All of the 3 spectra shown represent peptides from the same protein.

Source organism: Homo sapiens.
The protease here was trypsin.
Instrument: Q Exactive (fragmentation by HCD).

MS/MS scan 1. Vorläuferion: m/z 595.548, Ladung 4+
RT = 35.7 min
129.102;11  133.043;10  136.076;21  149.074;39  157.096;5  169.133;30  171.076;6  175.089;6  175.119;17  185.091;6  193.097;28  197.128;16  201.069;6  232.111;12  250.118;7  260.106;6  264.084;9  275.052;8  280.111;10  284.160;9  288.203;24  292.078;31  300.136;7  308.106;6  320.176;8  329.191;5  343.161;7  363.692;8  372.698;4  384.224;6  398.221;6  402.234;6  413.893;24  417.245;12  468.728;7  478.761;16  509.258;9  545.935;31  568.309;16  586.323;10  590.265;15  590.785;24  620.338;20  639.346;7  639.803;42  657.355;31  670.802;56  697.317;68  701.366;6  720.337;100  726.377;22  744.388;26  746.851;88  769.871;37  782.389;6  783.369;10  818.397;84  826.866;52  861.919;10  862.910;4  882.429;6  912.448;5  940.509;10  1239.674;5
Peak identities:
  175.12 y1 +R
  288.20 y2 +L
  417.25 y3 +E
  509.26 y8²⁺
  590.79 y9²⁺ +Y
  670.80 y10²⁺ +C[Carbamidomethyl]
  720.34 y11²⁺ +V
  769.87 y12²⁺ +V
  818.40 y13²⁺ +P
  545.94 y13³⁺
  861.92 y14²⁺ +S
  402.23 b4
  586.32 b6 +PS
  657.36 b7 +A
  744.39 b8 +S
  372.70 b8²⁺
  940.51 b10 +PV
  384.22 b4-H2O
  568.31 b6-H2O
  639.35 b7-H2O
  320.18 b7-H2O²⁺
  726.38 b8-H2O
  363.69 b8-H2O²⁺
  157.10 internal SP-CO
  169.13 internal PV-CO
  185.09 internal SP
  197.13 internal PV
  232.11 internal VC[Carbamidomethyl]-CO
  260.11 internal VC[Carbamidomethyl]
  284.16 internal VSP
  343.16 internal SPSA
  133.04 imm C(cam)
  136.08 imm Y
Rank 1: KSVSPSASPVVC[Carbamidomethyl]YQSNRDELR
Assignment confidence: 0.99

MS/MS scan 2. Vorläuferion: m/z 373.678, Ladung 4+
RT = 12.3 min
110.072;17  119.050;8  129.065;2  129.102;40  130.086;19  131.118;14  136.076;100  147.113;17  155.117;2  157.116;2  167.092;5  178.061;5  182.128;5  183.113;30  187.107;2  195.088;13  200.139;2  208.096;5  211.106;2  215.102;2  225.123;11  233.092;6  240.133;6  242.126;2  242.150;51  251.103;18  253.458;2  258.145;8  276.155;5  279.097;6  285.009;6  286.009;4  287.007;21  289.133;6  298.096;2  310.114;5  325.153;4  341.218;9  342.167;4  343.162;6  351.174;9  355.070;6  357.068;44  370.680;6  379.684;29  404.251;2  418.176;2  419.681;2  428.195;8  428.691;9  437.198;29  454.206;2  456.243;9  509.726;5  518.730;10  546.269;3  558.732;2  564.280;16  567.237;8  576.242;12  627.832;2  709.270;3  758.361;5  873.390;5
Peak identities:
  147.11 y1 +K
  276.16 y2 +E
  404.25 y3 +K
  564.28 y4 +C[Carbamidomethyl]
  351.17 y5²⁺ +H
  758.36 y6 +G
  379.68 y6²⁺
  253.46 y6³⁺
  873.39 y7 +D
  437.20 y7²⁺
  518.73 y8²⁺ +Y
  576.24 y9²⁺ +D
  242.15 b2 +IQ
  341.22 b3 +V
  456.24 b4 +D
  129.10 y1-H2O
  130.09 y1-NH3
  258.15 y2-H2O
  546.27 y4-H2O
  342.17 y5-H2O²⁺
  370.68 y6-H2O²⁺
  428.20 y7-H2O²⁺
  509.73 y8-H2O²⁺
  567.24 y9-H2O²⁺
  225.12 b2-NH3
  167.09 internal GH-CO
  187.11 internal VD-CO
  195.09 internal GH
  215.10 internal VD
  251.10 internal DY-CO
  279.10 internal DY
  289.13 internal C[Carbamidomethyl]K
  298.10 internal HC[Carbamidomethyl]
  310.11 internal DGH
  343.16 internal QVD
  418.18 internal C[Carbamidomethyl]KE
  110.07 imm H
  136.08 imm Y
Rank 1: IQVDYDGHC[Carbamidomethyl]KEK
Assignment confidence: 0.99

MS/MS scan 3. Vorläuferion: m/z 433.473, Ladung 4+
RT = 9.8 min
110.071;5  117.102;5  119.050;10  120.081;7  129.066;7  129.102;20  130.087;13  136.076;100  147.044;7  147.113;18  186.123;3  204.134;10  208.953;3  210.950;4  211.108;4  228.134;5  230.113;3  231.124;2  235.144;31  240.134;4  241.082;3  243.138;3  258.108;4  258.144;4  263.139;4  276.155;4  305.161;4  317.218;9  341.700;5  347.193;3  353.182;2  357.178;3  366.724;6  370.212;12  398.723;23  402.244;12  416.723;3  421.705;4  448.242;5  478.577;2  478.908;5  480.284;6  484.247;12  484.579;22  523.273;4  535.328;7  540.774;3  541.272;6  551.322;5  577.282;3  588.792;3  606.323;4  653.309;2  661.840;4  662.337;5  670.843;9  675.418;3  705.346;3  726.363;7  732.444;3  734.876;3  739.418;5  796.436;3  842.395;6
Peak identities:
  147.11 y1 +K
  276.16 y2 +E
  347.19 y3 +A
  448.24 y4 +T
  577.28 y5 +E
  705.35 y6 +Q
  842.40 y7 +H
  421.71 y7²⁺
  606.32 y10²⁺ +LQK
  670.84 y11²⁺ +E
  734.88 y12²⁺ +Q
  523.27 y13³⁺ +V
  263.14 b2 +YV
  129.10 y1-H2O
  130.09 y1-NH3
  258.14 y2-H2O
  540.77 y9-H2O²⁺
  541.27 y9-NH3²⁺
  661.84 y11-H2O²⁺
  662.34 y11-NH3²⁺
  726.36 y12-NH3²⁺
  235.14 a2
  228.13 internal VQ
  230.11 internal QE-CO
  258.11 internal QE
  357.18 internal VQE
  110.07 imm H
  136.08 imm Y
Rank 1: YVQELQKHQETAEK
Assignment confidence: 0.99

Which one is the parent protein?
Follistatin-related protein 1 (FSTL1, Q12841).

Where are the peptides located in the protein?
IQVDYDGHCKEK (90-101), KSVSPSASPVVCYQSNRDELR (102-122), YVQELQKHQETAEK (286-299).

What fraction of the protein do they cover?
Coverage by residue: 47 of 308 (15%).